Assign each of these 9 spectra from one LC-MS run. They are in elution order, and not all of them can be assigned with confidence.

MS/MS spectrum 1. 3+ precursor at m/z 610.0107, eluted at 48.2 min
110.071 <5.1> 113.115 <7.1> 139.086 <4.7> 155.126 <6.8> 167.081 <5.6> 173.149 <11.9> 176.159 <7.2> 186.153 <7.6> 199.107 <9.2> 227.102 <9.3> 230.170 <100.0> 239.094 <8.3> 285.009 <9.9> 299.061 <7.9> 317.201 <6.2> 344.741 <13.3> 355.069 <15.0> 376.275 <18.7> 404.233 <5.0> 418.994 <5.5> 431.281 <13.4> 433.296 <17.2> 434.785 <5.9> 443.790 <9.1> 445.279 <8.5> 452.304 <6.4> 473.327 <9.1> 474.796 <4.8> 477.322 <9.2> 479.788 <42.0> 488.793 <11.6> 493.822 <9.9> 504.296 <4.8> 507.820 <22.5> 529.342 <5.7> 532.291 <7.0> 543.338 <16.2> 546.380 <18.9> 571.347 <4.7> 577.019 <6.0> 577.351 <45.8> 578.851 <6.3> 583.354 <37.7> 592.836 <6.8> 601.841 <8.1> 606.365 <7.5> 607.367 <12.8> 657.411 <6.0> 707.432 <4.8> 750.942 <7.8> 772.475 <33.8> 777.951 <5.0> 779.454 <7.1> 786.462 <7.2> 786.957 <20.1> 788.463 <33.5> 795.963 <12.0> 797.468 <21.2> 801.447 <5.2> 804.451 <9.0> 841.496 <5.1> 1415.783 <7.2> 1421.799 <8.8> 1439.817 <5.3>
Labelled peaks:
230.170	tag ion
317.201	b1
376.275	y1
404.233	b2
433.296	y2
445.279	b4++
479.788	b5-H3PO4++
504.296	a3
532.291	b3
546.380	y3
577.351	precursor-H3PO4+++
592.836	b7-H3PO4++
657.411	y4-H2O
707.432	y9-H3PO4++
772.475	y5
841.496	y6-H3PO4
Candidate peptides:
#1 (+229.16)-SSQK(+229.16)S(+79.97)PELGK(+229.16): 0.99
Mods: a TMT 6/10/11-plex tag on the N-terminus, a TMT 6/10/11-plex tag on K4, phosphorylation on S5 and a TMT 6/10/11-plex tag on K10 | Backbone bonds with an ion: 8 of 9 | Protein's organism: Homo sapiens

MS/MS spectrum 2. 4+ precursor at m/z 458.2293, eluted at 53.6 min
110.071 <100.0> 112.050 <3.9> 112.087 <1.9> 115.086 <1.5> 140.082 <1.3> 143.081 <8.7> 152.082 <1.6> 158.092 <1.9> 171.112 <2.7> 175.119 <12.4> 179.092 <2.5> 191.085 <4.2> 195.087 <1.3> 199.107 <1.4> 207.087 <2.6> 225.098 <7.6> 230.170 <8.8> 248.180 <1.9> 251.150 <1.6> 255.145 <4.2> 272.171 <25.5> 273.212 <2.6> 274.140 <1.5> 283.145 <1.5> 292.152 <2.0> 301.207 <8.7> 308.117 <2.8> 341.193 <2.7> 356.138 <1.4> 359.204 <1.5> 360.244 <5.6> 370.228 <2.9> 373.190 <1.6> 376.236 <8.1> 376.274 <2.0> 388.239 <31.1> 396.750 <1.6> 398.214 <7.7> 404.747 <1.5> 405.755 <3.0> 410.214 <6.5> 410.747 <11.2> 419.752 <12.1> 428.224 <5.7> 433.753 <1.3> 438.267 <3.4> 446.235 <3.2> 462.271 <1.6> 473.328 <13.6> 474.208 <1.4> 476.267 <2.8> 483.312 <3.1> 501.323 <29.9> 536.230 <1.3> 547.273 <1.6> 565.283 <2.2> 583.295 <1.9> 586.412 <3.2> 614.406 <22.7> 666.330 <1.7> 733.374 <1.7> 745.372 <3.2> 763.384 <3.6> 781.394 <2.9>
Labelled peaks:
110.071	imm(H)
112.087	imm(R-NH3)
158.092	y1-NH3
171.112	int(PT-CO)
175.119	y1
199.107	int(PT)
207.087	int(HS-H2O)
225.098	int(HS)
230.170	tag ion
251.150	int(LH)
255.145	y2-NH3
272.171	y2
273.212	a1
283.145	y5-H2O++
292.152	y5++
301.207	b1
341.193	y3-H2O
359.204	y3
360.244	a2
370.228	b2-H2O
376.236	b5++
388.239	b2
410.747	b6-H3PO4++
428.224	y4-H2O
446.235	y4
473.328	a3
476.267	b7-H3PO4++
483.312	b3-H2O
501.323	b3
565.283	y5-H2O
583.295	y5
586.412	a4
614.406	b4
666.330	y6-H2O
763.384	y7-H2O
781.394	y7
Candidate peptides:
#1 (+229.16)-ASLLHS(+79.97)MPTHSSPR: 0.95
Mods: a TMT 6/10/11-plex tag on the N-terminus and phosphorylation on S6 | Backbone bonds with an ion: 11 of 13 | Protein's organism: Homo sapiens

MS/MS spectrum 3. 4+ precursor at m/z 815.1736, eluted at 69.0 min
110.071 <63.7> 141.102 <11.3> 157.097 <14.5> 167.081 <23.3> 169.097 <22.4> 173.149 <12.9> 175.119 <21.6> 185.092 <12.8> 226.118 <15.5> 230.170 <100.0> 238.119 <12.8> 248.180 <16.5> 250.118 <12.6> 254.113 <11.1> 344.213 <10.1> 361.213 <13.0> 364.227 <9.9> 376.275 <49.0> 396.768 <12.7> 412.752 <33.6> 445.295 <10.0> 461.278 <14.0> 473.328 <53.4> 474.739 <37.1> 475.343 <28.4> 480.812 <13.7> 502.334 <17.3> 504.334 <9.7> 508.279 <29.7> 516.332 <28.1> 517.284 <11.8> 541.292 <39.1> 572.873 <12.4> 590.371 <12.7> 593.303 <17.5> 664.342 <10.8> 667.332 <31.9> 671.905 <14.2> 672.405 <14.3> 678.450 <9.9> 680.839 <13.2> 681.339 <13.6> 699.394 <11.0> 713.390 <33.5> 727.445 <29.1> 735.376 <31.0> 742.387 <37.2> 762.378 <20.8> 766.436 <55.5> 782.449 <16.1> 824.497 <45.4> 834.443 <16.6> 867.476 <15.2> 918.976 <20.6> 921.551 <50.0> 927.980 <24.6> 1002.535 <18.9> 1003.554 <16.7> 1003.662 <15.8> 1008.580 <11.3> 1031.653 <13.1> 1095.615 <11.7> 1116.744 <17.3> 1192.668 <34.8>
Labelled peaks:
175.119	y1
230.170	tag ion
344.213	b1
364.227	y6++
412.752	y7++
461.278	y8++
502.334	y4
541.292	b3-H3PO4
713.390	b9-H3PO4++
727.445	y6
762.378	b9++
824.497	y7
921.551	y8
927.980	b14-H3PO4++
1008.580	y9
1095.615	y10
1192.668	y11
Candidate peptides:
#1 (+229.16)-NQS(+79.97)PTEAEK(+229.16)PASSSLPSSPPPQLLTR: 0.90
Mods: a TMT 6/10/11-plex tag on the N-terminus, phosphorylation on S3 and a TMT 6/10/11-plex tag on K9 | Backbone bonds with an ion: 10 of 25 | Protein's organism: Homo sapiens

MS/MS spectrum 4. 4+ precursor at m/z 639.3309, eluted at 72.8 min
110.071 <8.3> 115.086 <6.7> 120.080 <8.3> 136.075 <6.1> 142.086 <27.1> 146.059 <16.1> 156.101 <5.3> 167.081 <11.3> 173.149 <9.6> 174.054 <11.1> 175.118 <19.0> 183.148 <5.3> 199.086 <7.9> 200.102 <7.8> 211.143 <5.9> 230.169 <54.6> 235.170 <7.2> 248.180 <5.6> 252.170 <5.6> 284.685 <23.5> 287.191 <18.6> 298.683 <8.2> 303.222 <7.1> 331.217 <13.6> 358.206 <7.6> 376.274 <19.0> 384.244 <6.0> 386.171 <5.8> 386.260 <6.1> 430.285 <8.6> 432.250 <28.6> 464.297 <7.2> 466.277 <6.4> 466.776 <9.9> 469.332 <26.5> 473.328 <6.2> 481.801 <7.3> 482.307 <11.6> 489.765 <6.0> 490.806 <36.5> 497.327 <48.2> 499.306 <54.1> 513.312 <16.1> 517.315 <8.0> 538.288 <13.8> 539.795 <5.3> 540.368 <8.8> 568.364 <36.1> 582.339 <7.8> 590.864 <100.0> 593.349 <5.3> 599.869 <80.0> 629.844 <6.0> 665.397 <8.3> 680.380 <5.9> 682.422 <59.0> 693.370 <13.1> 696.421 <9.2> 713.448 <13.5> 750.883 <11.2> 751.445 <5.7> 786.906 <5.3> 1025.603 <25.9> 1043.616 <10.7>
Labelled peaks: none made
Candidate peptides: no peptide assigned

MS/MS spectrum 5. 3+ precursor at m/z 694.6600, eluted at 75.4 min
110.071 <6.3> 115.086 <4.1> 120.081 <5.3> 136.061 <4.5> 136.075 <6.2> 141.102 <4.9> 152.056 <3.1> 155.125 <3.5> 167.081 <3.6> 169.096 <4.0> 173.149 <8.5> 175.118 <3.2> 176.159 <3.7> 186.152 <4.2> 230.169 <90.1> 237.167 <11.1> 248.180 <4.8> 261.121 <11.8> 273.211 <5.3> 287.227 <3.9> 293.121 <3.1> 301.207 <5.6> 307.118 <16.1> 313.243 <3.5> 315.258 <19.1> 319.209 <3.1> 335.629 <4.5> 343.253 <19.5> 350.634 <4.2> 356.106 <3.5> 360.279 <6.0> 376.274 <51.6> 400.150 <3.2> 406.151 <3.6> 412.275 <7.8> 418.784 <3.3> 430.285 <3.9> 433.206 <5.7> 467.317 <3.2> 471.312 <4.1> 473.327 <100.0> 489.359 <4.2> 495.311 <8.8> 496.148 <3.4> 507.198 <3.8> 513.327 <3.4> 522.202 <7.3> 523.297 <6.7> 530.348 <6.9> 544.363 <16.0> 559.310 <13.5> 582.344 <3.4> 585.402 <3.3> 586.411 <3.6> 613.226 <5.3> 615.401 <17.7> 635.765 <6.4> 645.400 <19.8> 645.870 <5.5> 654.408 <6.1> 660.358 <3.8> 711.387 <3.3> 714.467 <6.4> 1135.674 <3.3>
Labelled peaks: none made
Candidate peptides: none found

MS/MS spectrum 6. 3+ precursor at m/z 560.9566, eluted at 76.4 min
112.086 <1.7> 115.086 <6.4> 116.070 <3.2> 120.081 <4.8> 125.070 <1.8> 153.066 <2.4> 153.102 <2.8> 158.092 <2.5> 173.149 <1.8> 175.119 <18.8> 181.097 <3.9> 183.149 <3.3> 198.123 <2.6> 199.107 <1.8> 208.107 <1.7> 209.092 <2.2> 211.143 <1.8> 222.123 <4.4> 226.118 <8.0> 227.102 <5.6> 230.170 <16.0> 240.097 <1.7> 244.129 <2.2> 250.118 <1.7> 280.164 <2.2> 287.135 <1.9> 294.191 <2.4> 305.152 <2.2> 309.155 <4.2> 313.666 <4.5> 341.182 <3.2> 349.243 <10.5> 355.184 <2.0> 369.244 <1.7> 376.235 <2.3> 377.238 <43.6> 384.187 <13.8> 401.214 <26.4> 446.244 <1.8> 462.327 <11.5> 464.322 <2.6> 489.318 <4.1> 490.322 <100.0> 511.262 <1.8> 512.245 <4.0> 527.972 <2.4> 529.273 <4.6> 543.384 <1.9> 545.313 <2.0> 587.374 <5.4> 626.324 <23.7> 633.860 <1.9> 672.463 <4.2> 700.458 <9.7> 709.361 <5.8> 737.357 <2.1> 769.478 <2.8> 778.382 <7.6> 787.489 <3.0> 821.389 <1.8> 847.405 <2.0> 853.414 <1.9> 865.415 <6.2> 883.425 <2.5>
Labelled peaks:
112.086	imm(R-NH3)
120.081	imm(F)
158.092	y1-NH3
175.119	y1
183.149	int(LP-CO)
198.123	int(PQ-CO)
199.107	int(PE-CO)
209.092	int(PE-H2O)
211.143	int(LP)
226.118	int(PQ)
227.102	int(PE)
230.170	tag ion
287.135	y2-NH3
305.152	y5-NH3++
313.666	y5++
349.243	a1
355.184	y6-H3PO4++
377.238	b1
384.187	y3-NH3
401.214	y3
462.327	a2
490.322	b2
511.262	y4-H2O
512.245	y4-NH3
529.273	y4
587.374	b3
626.324	y5
672.463	a4
700.458	b4
709.361	y6-H3PO4
769.478	b5-H2O
787.489	b5
883.425	y8-H3PO4
Candidate peptides:
#1 (+229.16)-FLPISST(+79.97)PQPER: 0.95
Mods: a TMT 6/10/11-plex tag on the N-terminus and phosphorylation on T7 | Backbone bonds with an ion: 9 of 11 | Protein's organism: Homo sapiens

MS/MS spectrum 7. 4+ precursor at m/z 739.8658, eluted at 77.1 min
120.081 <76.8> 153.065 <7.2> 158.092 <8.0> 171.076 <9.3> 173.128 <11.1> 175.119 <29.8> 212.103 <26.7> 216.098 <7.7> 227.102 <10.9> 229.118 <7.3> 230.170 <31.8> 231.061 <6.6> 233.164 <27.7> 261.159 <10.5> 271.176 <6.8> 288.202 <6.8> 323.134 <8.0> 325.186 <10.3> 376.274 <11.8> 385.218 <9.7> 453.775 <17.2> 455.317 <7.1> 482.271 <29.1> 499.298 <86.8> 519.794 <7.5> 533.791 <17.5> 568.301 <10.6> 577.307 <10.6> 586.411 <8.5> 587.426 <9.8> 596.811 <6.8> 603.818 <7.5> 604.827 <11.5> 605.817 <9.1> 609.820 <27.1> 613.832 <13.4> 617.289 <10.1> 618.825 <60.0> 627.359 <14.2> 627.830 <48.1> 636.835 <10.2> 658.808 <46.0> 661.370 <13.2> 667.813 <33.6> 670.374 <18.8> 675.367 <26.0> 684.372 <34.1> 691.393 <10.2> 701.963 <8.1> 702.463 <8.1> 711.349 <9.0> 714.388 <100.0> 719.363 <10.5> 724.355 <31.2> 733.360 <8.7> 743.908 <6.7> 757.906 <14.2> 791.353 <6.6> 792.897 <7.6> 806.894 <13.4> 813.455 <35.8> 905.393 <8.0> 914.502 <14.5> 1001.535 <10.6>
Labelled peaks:
120.081	imm(F)
158.092	y1-NH3
175.119	y1
212.103	int(PN)
216.098	int(SQ)
229.118	int(LD)
230.170	tag ion
231.061	int(DD)
233.164	int(IF-CO)
261.159	int(IF)
271.176	y2-NH3
288.202	y2
325.186	int(PNL)
385.218	y3-NH3
453.775	b4-H3PO4++
482.271	y4-NH3
499.298	y4
533.791	b5-H3PO4++
577.307	b6-H3PO4++
587.426	b1
617.289	b6-H2O++
627.359	y5
627.830	b7-H3PO4++
667.813	b7-H2O++
684.372	b8-H3PO4++
714.388	y6
724.355	b8-H2O++
733.360	b8++
757.906	b9-H3PO4++
806.894	b9++
813.455	y7
914.502	y8
1001.535	y9
Candidate peptides:
#1 (+229.16)-K(+229.16)YS(+79.97)SC(+57.02)STIFLDDSTVSQPNLR: 0.55
#2 (+229.16)-K(+229.16)YSS(+79.97)C(+57.02)STIFLDDSTVSQPNLR: 0.40
The fragments leave the site open.
Protein's organism: Homo sapiens

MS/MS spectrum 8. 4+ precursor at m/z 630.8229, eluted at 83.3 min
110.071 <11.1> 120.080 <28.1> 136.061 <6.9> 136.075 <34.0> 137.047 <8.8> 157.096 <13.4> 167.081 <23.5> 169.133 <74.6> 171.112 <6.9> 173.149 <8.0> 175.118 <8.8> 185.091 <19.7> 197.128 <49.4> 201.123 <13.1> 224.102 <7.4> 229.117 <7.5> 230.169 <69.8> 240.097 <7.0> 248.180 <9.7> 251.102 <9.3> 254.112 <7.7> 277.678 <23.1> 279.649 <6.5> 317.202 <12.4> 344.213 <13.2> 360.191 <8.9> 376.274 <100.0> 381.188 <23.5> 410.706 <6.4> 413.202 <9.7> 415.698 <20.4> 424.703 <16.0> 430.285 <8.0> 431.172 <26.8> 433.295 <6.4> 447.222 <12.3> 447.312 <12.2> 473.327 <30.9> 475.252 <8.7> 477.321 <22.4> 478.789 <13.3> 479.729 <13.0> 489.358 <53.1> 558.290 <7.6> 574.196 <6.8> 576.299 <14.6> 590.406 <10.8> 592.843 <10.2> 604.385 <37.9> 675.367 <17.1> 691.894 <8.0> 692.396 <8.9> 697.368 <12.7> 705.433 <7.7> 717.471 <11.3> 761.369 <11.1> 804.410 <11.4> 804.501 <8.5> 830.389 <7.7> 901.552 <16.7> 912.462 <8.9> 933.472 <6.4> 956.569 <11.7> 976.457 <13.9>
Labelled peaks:
136.075	imm(Y)
230.169	tag ion
317.202	b1
360.191	int(PVY)
376.274	y1
413.202	int(PSID)
430.285	b2
447.222	int(PVYS)
489.358	y2
604.385	y3
717.471	y4
761.369	b5-H3PO4
804.501	y5
901.552	y6
976.457	b7-H3PO4
Candidate peptides:
#1 (+229.16)-SLS(+79.97)M(+15.99)DSQVPVYSPSIDLK(+229.16): 0.95
Mods: a TMT 6/10/11-plex tag on the N-terminus, phosphorylation on S3, oxidation on M4 and a TMT 6/10/11-plex tag on K18 | Backbone bonds with an ion: 8 of 17 | Protein's organism: Homo sapiens

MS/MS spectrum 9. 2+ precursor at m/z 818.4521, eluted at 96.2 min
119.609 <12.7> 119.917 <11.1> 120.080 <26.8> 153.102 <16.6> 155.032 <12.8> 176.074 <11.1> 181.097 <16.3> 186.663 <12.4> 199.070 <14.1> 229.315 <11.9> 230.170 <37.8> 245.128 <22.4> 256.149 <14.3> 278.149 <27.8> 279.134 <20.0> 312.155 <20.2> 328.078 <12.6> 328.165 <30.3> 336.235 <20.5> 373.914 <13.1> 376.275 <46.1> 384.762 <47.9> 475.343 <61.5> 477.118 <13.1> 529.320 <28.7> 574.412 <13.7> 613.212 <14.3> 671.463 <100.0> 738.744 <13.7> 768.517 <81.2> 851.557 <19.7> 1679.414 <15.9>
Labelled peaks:
120.080	imm(F)
199.070	b2-H2O
230.170	tag ion
245.128	int(PF)
312.155	b3-H2O
376.275	y1
475.343	y2
574.412	y3
671.463	y4
768.517	y5
851.557	y6-H3PO4
Candidate peptides:
#1 (+42.01)-SSILPFT(+79.97)PPVVK(+229.16): 0.80
#2 (+42.01)-SS(+79.97)ILPFTPPVVK(+229.16): 0.10
#3 (+42.01)-S(+79.97)SILPFTPPVVK(+229.16): 0.10
The fragments leave the site open.
Protein's organism: Homo sapiens

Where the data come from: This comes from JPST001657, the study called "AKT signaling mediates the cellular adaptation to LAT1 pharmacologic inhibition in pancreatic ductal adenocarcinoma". The material is from Homo sapiens. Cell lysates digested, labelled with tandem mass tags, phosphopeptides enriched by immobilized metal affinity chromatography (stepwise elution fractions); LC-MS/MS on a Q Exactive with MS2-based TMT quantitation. The protein sample was treated with trypsin for digestion. Spectrometer: Q Exactive.